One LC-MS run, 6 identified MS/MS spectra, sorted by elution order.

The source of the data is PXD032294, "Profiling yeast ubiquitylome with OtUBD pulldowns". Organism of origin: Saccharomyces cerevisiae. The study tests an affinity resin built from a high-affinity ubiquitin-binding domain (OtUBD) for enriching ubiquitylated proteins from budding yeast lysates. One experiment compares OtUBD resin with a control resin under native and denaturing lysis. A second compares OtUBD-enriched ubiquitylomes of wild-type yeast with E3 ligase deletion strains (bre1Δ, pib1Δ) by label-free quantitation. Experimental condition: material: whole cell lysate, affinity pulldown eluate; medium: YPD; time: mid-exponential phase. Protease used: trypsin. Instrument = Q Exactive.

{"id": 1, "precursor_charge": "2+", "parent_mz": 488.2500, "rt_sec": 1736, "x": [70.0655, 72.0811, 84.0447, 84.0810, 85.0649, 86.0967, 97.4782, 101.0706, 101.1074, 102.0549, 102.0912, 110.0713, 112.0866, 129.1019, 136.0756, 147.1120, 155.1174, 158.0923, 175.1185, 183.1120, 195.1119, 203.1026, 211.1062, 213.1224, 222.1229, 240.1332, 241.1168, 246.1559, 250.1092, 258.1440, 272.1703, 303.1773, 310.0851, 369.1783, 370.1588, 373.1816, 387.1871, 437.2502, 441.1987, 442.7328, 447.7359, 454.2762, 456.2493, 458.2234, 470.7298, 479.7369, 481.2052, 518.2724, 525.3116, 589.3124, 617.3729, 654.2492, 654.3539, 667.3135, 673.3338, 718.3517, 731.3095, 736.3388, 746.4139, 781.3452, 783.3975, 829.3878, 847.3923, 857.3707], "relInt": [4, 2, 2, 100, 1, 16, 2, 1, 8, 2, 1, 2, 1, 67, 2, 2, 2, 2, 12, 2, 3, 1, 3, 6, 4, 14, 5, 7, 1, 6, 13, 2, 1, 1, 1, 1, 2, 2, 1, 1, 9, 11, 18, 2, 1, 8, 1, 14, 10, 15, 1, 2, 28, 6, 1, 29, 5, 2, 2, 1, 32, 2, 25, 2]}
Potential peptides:
1. KEEAPM[Oxidation]VR: 99%
Mods: oxidation on M6
Cleavages seen: 5 of 7
Observed mass: 974.485 Da
Interpreted peaks: 175.1185: y1 | 518.2724: y4 | 589.3124: y5 | 718.3517: y6 | 847.3923: y7 | 258.1440: b2 | 387.1871: b3 | 458.2234: b4 | 158.0923: y1-NH3 | 454.2762: y4-CH4SO | 525.3116: y5-CH4SO | 654.3539: y6-CH4SO | 783.3975: y7-CH4SO | 829.3878: y7-H2O | 240.1332: b2-H2O | 241.1168: b2-NH3 | 369.1783: b3-H2O | 370.1588: b3-NH3 | 441.1987: b4-NH3 | 101.1074: a1 | 456.2493: precursor-CH4SO^2 | 479.7369: precursor-NH3^2 | 70.0655: imm. P | 72.0811: imm. V | 84.0447: imm. E-H2O | 84.0810: imm. K-NH3 | 102.0549: imm. E | 112.0866: imm. R-NH3

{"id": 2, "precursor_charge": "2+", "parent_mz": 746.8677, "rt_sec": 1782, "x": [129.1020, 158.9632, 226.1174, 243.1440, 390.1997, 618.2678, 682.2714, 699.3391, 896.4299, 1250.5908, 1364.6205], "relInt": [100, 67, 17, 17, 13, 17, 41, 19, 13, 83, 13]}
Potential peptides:
1. KNPQEAYEEEKK: 90%
Mods: none
Cleavages seen: 3 of 11
Observed mass: 1491.721 Da
Interpreted peaks: 896.4299: y7 | 1250.5908: y10 | 1364.6205: y11 | 243.1440: b2 | 129.1020: y1-H2O | 226.1174: b2-NH3

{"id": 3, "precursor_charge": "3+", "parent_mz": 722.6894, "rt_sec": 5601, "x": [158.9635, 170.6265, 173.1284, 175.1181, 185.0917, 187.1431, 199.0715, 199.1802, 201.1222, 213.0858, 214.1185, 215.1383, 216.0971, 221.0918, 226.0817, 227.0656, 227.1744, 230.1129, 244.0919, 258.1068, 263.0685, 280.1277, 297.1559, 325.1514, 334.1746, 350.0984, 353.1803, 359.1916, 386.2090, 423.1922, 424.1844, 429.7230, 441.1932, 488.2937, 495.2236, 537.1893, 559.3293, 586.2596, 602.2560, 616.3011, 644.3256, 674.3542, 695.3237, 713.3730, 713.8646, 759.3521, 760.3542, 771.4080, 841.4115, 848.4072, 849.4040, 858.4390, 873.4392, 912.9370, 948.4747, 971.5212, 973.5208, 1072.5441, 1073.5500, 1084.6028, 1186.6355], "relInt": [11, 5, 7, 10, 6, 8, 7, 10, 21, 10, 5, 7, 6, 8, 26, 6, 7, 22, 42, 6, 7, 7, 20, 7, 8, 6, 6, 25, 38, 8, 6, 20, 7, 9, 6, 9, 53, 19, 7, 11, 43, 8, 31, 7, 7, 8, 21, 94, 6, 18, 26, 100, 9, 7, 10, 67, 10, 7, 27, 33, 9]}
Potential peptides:
1. ENVNYM[Oxidation]DSIIISPDAGGAKR: 90%
Mods: oxidation on M6
Cleavages seen: 9 of 19
Observed mass: 2165.046 Da
Interpreted peaks: 175.1181: y1 | 488.2937: y5 | 559.3293: y6 | 674.3542: y7 | 771.4080: y8 | 386.2090: y8^2 | 858.4390: y9 | 429.7230: y9^2 | 971.5212: y10 | 1084.6028: y11 | 244.0919: b2 | 841.4115: y9-NH3 | 226.0817: b2-H2O | 227.0656: b2-NH3 | 325.1514: b3-H2O | 602.2560: b5-H2O | 216.0971: a2 | 173.1284: internal SI-CO | 185.0917: internal SP | 199.1802: internal II-CO | 201.1222: internal SI | 213.0858: internal PD | 214.1185: internal NV | 227.1744: internal II | 263.0685: internal M[Oxidation]D | 350.0984: internal M[Oxidation]DS
Probably co-isolated: QEISLIDPSTPDK, 2+, precursor 721.87. Ions: 258.1068: b2 | 359.1916: y3 | 644.3256: y6 | 759.3521: y7 | 1072.5441: y10

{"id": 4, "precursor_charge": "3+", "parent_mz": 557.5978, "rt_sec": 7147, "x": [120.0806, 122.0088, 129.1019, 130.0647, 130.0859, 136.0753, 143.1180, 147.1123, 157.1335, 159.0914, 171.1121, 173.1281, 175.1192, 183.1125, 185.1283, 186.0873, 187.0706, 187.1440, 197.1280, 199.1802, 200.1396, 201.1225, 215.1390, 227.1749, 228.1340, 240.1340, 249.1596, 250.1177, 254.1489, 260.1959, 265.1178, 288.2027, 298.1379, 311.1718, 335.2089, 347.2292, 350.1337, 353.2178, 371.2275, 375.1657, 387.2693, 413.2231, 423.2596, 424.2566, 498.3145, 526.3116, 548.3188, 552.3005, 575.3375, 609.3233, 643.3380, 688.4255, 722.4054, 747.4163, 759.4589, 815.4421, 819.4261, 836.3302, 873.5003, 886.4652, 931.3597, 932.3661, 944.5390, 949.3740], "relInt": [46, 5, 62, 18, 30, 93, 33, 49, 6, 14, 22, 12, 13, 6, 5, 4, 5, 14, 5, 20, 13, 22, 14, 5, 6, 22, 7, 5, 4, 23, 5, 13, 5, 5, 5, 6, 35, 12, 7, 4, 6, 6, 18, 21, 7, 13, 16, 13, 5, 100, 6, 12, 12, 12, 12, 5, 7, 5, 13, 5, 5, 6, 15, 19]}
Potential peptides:
1. EKLAEC[Methylthio]DNIGEYIK: 99%
Mods: methylthio (MMTS) blocking on C6
Cleavages seen: 7 of 13
Observed mass: 1669.772 Da
Interpreted peaks: 147.1123: y1 | 260.1959: y2 | 423.2596: y3 | 552.3005: y4 | 609.3233: y5 | 722.4054: y6 | 371.2275: b3 | 949.3740: b8 | 129.1019: y1-H2O | 130.0859: y1-NH3 | 819.4261: y7-NH3 | 240.1340: b2-H2O | 353.2178: b3-H2O | 424.2566: b4-H2O | 931.3597: b8-H2O | 143.1180: internal IG-CO | 157.1335: internal LA-CO | 171.1121: internal IG | 185.1283: internal LA | 187.0706: internal GE | 200.1396: internal NI-CO | 228.1340: internal NI | 350.1337: internal GEY | 136.0753: imm. Y | 932.3661: b8-H2O 13C

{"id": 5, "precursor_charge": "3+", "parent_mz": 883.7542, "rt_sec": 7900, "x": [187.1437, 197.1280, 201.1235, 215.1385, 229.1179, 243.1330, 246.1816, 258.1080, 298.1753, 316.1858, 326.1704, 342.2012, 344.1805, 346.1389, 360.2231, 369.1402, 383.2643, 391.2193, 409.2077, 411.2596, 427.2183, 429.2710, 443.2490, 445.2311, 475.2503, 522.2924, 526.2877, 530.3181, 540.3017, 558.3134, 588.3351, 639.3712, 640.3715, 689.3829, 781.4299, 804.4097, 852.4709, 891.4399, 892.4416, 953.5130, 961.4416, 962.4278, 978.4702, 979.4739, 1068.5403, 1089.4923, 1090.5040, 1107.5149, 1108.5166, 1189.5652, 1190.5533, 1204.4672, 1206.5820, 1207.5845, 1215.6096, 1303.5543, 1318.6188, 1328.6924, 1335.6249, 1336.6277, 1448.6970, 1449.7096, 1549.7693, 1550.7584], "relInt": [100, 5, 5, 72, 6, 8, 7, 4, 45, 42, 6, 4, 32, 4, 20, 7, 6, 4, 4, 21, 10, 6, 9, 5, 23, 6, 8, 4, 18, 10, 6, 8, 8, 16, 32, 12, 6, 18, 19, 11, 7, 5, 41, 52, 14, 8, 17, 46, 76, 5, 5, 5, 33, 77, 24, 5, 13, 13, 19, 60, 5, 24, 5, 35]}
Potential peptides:
1. QEQGEGETFDTVIFDTAPTGHTLR: 90%
Mods: none
Cleavages seen: 7 of 23
Observed mass: 2648.241 Da
Interpreted peaks: 781.4299: y7 | 391.2193: y7^2 | 852.4709: y8 | 953.5130: y9 | 1068.5403: y10 | 1215.6096: y11 | 1328.6924: y12 | 258.1080: b2 | 369.1402: b3-NH3 | 1204.4672: b11-H2O

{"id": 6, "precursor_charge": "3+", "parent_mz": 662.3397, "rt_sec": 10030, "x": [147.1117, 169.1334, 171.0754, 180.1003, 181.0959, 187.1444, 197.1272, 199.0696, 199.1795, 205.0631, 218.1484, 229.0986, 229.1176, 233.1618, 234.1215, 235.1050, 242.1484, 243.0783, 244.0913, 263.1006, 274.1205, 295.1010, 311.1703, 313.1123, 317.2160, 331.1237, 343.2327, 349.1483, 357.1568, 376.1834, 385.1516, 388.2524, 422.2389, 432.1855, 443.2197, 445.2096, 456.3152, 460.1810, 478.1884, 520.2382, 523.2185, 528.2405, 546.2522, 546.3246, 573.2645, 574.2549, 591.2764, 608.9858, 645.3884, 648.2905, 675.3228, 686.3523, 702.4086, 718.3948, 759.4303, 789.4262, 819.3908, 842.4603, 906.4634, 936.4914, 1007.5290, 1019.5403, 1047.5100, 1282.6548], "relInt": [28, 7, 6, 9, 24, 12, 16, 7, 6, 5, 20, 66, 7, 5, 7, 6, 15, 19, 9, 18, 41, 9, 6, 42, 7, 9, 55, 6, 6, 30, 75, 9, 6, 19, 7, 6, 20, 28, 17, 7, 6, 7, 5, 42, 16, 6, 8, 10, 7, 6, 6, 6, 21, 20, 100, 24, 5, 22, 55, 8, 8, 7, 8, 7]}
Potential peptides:
1. ESNFLIDFLM[Oxidation]GGVSAAVAK: 99%
Mods: oxidation on M10
Cleavages seen: 13 of 18
Observed mass: 1983.997 Da
Interpreted peaks: 147.1117: y1 | 218.1484: y2 | 317.2160: y3 | 388.2524: y4 | 546.3246: y6 | 645.3884: y7 | 702.4086: y8 | 759.4303: y9 | 906.4634: y10 | 1019.5403: y11 | 331.1237: b3 | 478.1884: b4 | 591.2764: b5 | 199.0696: b2-H2O | 313.1123: b3-H2O | 460.1810: b4-H2O | 573.2645: b5-H2O | 686.3523: b6-H2O | 242.1484: internal AAV | 349.1483: internal SNF | 376.1834: internal IDF | 523.2185: internal DFLM[Oxidation]